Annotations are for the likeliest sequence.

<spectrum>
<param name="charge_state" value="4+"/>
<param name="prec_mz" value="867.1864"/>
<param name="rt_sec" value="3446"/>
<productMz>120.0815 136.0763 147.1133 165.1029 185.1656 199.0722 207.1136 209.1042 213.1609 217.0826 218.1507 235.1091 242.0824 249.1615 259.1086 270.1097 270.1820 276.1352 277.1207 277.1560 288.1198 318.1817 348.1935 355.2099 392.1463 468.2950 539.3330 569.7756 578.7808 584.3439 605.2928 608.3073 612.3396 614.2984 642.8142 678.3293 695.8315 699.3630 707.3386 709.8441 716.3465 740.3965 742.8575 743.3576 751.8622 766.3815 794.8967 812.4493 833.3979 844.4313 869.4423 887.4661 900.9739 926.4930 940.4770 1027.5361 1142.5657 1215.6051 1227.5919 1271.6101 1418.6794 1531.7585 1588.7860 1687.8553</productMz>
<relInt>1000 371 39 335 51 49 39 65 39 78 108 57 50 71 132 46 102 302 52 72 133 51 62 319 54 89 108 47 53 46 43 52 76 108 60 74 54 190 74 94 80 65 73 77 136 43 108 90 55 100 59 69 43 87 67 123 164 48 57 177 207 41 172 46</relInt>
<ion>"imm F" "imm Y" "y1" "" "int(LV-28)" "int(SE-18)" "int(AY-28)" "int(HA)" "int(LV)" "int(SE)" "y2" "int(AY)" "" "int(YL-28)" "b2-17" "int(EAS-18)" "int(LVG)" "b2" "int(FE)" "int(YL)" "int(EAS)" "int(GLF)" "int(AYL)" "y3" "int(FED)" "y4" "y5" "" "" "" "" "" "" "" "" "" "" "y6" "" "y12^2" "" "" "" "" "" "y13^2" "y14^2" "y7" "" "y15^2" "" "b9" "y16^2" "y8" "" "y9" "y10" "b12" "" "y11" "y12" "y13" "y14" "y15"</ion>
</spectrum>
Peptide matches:
* FQS[Formyl]AAIGALQEASEAYLVGLFEDTNLC[Carbamidomethyl]AIHAK (fair, 80%)
Precursor neutral mass: 3464.716 Da

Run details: organism=Homo sapiens. Protease for the digest: trypsin. Fragmentation: HCD; instrument: Q Exactive.